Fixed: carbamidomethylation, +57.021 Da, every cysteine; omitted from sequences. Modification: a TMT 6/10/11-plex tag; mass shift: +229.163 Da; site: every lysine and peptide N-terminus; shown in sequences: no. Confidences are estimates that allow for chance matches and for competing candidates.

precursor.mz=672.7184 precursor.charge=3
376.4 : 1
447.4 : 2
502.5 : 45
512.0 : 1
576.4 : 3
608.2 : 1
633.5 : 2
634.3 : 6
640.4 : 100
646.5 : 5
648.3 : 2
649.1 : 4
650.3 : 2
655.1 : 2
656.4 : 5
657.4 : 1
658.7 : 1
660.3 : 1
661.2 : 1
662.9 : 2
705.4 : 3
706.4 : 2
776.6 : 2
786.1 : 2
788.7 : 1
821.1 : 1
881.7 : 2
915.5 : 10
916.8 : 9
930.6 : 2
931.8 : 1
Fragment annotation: {"576.4": "y3", "705.4": "y4", "915.5": "y6", "656.4": "b7^2", "916.8": "b4-H2O", "502.5": "b5-H3PO4^2", "640.4": "prec-H3PO4^3", "706.4": "y4 M+1"}
Hits:
#1 ISKFS[Phospho]PIEEAK | 90%
#2 IS[Phospho]KFSPIEEAK | 10%
Localization is not certain.
Molecular formula: C81[13C]12H154N16[15N]3O27P
Calculated monoisotopic mass: 2015.1313 Da
Mass error: +1.0 ppm
Intensity explained: 79%
Bond coverage: 3 of 10
Protein match: Protein bassoon (Bsn, O88737)
Organism: Mus musculus
Precursor neutral mass: 2015.133 Da
Order taken from the database: I1-S5, P6-I7, E9-K11

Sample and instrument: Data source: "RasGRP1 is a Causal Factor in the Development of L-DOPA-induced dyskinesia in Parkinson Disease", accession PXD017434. Biological source: Mus musculus. Proteins were proteolysed with trypsin. Spectra were recorded on Orbitrap Fusion using CID fragmentation. Expect fragment mass errors of up to 0.5 m/z.